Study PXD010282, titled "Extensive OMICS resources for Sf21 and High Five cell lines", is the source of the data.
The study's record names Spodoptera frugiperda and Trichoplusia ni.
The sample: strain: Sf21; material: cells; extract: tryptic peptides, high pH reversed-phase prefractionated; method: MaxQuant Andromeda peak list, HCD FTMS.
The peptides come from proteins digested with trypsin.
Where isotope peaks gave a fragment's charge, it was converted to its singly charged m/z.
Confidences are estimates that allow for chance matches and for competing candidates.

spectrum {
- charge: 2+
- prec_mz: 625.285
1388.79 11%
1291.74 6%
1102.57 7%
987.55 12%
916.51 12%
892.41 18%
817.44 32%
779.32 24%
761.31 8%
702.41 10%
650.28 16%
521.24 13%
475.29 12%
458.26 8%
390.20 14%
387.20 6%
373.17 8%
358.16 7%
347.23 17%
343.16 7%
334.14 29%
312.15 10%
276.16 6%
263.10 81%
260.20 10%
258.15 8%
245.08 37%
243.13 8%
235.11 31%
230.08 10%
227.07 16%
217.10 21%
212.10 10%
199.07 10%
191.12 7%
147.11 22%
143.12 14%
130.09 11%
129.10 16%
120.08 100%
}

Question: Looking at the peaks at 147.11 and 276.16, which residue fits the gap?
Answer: The gap equals 129.05 and corresponds to glutamate (E), which has a residue mass of 129.04.

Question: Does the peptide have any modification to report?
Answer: Nope.

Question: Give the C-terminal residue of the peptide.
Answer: That is lysine (K).

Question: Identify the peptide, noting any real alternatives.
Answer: EDILEEMNEK (secure)

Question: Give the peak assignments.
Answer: 129.10 = y1-H2O; 130.09 = y1-NH3; 147.11 = y1; 227.07 = b2-H2O; 245.08 = b2; 258.15 = y2-H2O; 276.16 = y2; 358.16 = b3; 373.17 = y3-NH3; 390.20 = y3; 521.24 = y4; 650.28 = y5; 761.31 = y6-H2O; 779.32 = y6; 892.41 = y7

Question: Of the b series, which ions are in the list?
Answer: b2 and b3.

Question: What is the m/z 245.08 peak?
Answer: m/z 245.08 is labelled b2, which refers to the first 2 residues (ED), charge 1+.

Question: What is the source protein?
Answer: SFRICE_000129 (SFRICE_000129, A0A2H1W1E6, Spodoptera frugiperda), residues 198 to 207 (shared; other genes: 1).